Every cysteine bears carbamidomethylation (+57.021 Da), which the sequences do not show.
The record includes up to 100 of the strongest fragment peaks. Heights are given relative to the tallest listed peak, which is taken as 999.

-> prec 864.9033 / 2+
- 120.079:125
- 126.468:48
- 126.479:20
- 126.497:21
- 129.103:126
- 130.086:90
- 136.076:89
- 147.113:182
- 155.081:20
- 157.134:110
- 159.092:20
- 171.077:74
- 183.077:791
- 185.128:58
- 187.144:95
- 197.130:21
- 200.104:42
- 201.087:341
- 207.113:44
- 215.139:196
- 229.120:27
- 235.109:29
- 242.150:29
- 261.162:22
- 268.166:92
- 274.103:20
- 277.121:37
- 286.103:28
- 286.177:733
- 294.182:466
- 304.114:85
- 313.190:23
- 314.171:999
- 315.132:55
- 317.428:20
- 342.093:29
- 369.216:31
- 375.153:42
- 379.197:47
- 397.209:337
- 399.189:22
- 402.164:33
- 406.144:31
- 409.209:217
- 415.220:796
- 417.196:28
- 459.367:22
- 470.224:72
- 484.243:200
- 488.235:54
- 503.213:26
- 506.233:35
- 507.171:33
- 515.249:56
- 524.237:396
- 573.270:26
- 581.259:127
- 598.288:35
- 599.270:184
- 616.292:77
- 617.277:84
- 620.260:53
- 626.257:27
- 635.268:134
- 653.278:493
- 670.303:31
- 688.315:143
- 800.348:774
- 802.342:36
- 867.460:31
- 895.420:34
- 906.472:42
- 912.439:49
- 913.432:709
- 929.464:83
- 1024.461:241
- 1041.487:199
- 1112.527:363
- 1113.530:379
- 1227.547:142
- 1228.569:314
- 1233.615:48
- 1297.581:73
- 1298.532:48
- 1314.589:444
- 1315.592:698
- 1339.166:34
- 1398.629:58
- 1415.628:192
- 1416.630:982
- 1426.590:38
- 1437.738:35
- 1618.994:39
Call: (ac)-SALTSDAQLFEDDFK
Assignment confidence: 99%
Chemical formula: C76H113N17O29; Monoisotopic mass: 1727.7890 Da; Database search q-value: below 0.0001; Protein: DNA-directed RNA polymerases I, II, and III subunit RPABC3 (SMACR_03803, A0A8S9A3M8); Residues the ladder does not order: S1-A2
Interpreted peaks: {"314.17": "b3", "415.22": "b4", "183.08": "b2-H2O", "800.35": "y6", "286.18": "a3", "913.43": "y7", "1315.59": "y11 M+1", "653.28": "y5", "294.18": "y2", "1314.59": "y11", "524.24": "y4", "1113.53": "y9 M+1", "1112.53": "y9", "201.09": "b2", "397.21": "b4-H2O", "1024.46": "y8-NH3", "409.21": "y3", "484.24": "b5-H2O", "1041.49": "y8", "215.14": "int. LT", "1415.63": "y12", "599.27": "b6-H2O", "147.11": "y1", "688.32": "b7", "1227.55": "y10", "635.27": "y5-H2O", "129.10": "y1-H2O", "120.08": "Imm-F", "157.13": "int. AL-CO", "187.14": "int. LT-CO", "130.09": "y1-NH3", "304.11": "int. TSD", "617.28": "b6", "929.46": "b9", "185.13": "int. AL", "315.13": "int. DAQ", "912.44": "b9-NH3", "200.10": "int. AQ", "375.15": "int. TSDA", "277.12": "int. FE", "895.42": "y7-H2O", "402.16": "int. SDAQ", "507.17": "int. FEDD", "670.30": "b7-H2O", "242.15": "int. QL", "417.20": "int. LTSD", "286.10": "int. TSD-H2O", "313.19": "int. AQL", "261.16": "int. LF", "197.13": "int. LT-H2O", "274.10": "int. SDA"}

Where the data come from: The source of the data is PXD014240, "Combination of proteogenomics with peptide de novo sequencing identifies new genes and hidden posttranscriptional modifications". The biological source of the sample is Sordaria macrospora. Experimental condition: strain: R19027 (wild type); genotype: wild type; genome: PRJNA391581; material: mycelium; time: 7 days; medium: BMM liquid medium; method: trypsin digestion, pH 8. The digesting enzyme was trypsin.